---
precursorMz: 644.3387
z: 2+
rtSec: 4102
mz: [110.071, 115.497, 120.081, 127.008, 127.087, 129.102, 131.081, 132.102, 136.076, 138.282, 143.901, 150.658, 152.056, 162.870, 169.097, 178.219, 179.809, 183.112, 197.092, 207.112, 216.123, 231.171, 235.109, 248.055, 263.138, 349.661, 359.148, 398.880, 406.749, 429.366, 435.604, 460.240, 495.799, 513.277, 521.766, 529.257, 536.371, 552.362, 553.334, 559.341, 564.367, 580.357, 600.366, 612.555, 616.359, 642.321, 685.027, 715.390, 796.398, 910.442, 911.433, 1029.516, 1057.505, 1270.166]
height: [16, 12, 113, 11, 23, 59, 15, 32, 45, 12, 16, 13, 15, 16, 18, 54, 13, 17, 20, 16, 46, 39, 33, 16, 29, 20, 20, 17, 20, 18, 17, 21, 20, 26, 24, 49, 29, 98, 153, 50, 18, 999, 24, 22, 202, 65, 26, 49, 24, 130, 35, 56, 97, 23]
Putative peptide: NRLEEPGNFVL - 0.99
Theoretical neutral mass: 1286.6619 Da
Share of listed intensity explained: 21%
Backbone bonds with an ion: 6 of 10
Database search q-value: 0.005
Protein: Nesprin-2 (SYNE2, Q8WXH0)
Protein's organism: Homo sapiens
Neutral mass: 1286.663 Da
Order not shown by the fragments: N1-E4, P6-G7
Explained peaks:
910.442  b8
120.081  imm. F
1057.505  b9
642.321  b5
1029.516  a9
529.257  b9^2+
231.171  y2
132.102  y1
513.277  b4
796.398  b7

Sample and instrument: Derived from Homo sapiens. Sample conditions: extract: HLA-I bound peptides (immunoprecipitation). Note that the peptides were measured with no protease digestion. The mass spectrometer used was Orbitrap Fusion Lumos, with HCD as the fragmentation method.